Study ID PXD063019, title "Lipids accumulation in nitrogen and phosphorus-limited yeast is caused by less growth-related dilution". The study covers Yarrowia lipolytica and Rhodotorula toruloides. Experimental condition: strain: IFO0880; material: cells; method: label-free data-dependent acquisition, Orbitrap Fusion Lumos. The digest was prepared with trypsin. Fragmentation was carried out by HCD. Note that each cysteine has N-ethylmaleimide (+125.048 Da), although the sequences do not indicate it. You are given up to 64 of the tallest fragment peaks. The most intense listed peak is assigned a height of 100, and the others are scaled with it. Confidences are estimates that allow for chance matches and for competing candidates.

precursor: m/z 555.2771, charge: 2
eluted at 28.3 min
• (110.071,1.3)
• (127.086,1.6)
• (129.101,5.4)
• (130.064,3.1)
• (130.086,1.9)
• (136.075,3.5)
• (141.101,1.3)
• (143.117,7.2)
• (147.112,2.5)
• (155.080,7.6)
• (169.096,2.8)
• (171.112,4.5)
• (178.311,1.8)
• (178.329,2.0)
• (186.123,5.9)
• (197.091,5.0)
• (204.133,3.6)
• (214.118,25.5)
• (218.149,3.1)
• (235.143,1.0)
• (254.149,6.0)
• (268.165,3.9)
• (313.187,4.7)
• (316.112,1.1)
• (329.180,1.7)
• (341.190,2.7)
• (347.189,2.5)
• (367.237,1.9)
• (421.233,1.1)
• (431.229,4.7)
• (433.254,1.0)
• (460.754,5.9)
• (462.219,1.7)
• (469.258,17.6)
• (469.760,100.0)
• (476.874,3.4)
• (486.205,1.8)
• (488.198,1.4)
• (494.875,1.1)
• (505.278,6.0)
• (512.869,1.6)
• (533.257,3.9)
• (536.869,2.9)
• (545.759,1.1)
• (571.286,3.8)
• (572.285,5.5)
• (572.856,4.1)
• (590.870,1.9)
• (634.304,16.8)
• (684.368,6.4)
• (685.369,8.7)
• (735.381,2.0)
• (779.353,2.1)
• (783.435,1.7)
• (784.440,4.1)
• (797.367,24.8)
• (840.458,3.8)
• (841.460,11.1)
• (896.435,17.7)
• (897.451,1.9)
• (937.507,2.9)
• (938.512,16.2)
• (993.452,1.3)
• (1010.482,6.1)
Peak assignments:
mz,ion
147.112,y1+
218.149,y2+
347.189,y3+
462.219,y4+
533.257,y5+
634.304,y6+
797.367,y7+
896.435,y8+
1010.482,y9+
214.118,b2+
313.187,b3+
129.101,y1-H2O+
130.086,y1-NH3+
329.180,y3-H2O+
779.353,y7-H2O+
993.452,y9-NH3+
197.091,b2-NH3+
186.123,a2+
316.112,int ADE
136.075,immonium Y
Matches: {"VNVYTADEAK": 0.99}
Share of listed intensity explained: 33%
Observed mass: 1108.540 Da
Likely interfering peptide: VAPGVLTEHGK [z=2] - b2+ 171.112, y2+ 204.133, b3+ 268.165, y3+ 341.190, y5+ 571.286, y6+ 684.368, y7+ 783.435, y8+ 840.458, y9+ 937.507